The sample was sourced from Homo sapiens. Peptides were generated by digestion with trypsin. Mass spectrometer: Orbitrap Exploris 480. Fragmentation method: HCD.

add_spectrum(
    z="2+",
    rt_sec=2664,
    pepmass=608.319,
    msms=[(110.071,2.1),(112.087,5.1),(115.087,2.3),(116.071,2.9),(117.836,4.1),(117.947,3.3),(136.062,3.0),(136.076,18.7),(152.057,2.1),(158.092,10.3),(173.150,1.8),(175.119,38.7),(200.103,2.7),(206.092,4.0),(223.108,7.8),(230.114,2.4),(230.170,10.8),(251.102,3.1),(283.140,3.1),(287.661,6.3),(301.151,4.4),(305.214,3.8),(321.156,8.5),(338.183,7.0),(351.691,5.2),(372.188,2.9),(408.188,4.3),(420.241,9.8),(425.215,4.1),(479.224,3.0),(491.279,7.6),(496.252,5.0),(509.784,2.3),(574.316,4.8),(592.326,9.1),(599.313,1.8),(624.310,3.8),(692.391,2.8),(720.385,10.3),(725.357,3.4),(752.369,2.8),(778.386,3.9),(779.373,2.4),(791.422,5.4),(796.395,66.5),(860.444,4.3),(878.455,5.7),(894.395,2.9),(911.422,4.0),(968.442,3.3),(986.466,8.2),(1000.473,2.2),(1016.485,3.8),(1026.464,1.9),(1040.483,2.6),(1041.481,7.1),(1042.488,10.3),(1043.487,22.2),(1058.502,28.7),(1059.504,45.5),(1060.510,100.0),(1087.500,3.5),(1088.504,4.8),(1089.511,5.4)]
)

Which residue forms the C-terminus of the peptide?
Arginine (R)

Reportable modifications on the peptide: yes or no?
Yes (a TMTpro tag on the N-terminus).

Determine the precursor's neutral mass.
In daltons, 1214.623, from (m/z − 1.00728) × 2.

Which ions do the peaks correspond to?
mz,ion
796.40,y7
175.12,y1
136.08,imm Y
158.09,y1-17
720.39,b4
420.24,b1
592.33,b3
321.16,y2-17
223.11,SY-28 internal
491.28,b2
338.18,y2
878.46,b6
791.42,b5
112.09,imm R-17
496.25,y4
574.32,b3-18
301.15,ATQ internal
860.44,b6-18
408.19,y3-17
425.22,y3
778.39,y7-18
305.21,intact tag
624.31,y5
725.36,y6
283.14,ATQ-18 internal
251.10,SY internal
479.22,y4-17
372.19,ATQA internal
692.39,a4
200.10,QA internal
779.37,y7-17
230.11,TQ internal
599.31,p-18^2

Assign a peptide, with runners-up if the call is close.
[TMTpro]-DATQASYR
Confidence: very strong

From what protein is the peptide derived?
Lethal(2) giant larvae protein homolog 1 (LLGL1, Q15334), residues 956 to 963.

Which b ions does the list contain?
b1, b2, b3, b4, b5 and b6.

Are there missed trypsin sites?
It has none.